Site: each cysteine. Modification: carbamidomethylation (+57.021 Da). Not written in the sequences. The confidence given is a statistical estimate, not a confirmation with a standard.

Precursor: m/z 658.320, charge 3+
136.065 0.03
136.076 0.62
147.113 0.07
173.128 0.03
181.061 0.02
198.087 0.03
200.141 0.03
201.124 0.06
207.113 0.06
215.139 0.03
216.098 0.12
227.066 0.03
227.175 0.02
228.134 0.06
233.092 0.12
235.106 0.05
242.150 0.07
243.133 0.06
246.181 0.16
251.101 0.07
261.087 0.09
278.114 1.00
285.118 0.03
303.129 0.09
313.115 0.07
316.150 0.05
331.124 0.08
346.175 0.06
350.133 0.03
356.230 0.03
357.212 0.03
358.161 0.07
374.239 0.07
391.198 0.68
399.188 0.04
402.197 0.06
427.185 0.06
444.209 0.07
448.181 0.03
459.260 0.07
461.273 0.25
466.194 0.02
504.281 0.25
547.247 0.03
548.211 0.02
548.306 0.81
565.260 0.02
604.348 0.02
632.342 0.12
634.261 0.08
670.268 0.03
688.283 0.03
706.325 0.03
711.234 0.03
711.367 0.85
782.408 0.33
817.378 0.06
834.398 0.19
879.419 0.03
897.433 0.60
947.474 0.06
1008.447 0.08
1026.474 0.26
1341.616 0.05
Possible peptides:
1. YNIIQSDLEDAYSSQVK [99%]
PTMs: none; Calculated mass: 1971.9426 Da; Share of listed intensity explained: 91%; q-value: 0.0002; Precursor neutral mass: 1971.938 Da; Residues the ladder does not order: Y1-N2, S6-D7
Fragment ions: 278.114 b2 | 711.367 y6 | 548.306 y5 | 391.198 b3 | 136.076 imm(Y) | 897.433 y8 | 782.408 y7 | 1026.474 y9 | 504.281 b4 | 461.273 y4 | 834.398 b7 | 246.181 y2 | 632.342 b5 | 216.098 internal QS | 233.092 internal YS-H2O | 303.129 internal SSQ | 261.087 b2-NH3 | 331.124 internal QSD | 147.113 y1 | 374.239 y3 | 242.150 internal IQ | 251.101 internal YS | 358.161 internal DLE | 313.115 internal QSD-H2O | 444.209 internal IQSD | 243.133 internal LE | 207.113 internal AY-CO | 817.378 b7-NH3 | 947.474 b8 | 228.134 internal NI | 402.197 internal SSQV | 235.106 internal AY | 316.150 internal SDL | 1341.616 y12 | 357.212 y3-NH3 | 879.419 y8-H2O | 356.230 y3-H2O | 350.133 internal DAY | 198.087 internal QS-H2O | 285.118 internal SSQ-H2O | 200.141 internal NI-CO | 215.139 internal LE-CO | 227.175 internal II | 466.194 internal YSSQ | 604.348 a5

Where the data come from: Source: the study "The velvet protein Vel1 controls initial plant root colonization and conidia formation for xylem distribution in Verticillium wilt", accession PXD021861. Sample source (organism): Verticillium dahliae JR2. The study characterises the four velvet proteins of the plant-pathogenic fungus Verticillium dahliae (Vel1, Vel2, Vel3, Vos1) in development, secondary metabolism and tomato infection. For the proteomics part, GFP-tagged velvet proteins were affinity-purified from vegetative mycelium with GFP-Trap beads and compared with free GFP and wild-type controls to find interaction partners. Sample conditions: strain: JR2; material: mycelium; medium: potato dextrose medium; time: 72 h growth; extract: GFP-Trap affinity pull-down. The proteins underwent trypsin digestion. Note that the instrument was Q Exactive HF. Fragments with a clear isotope pattern were recalculated as singly charged ions.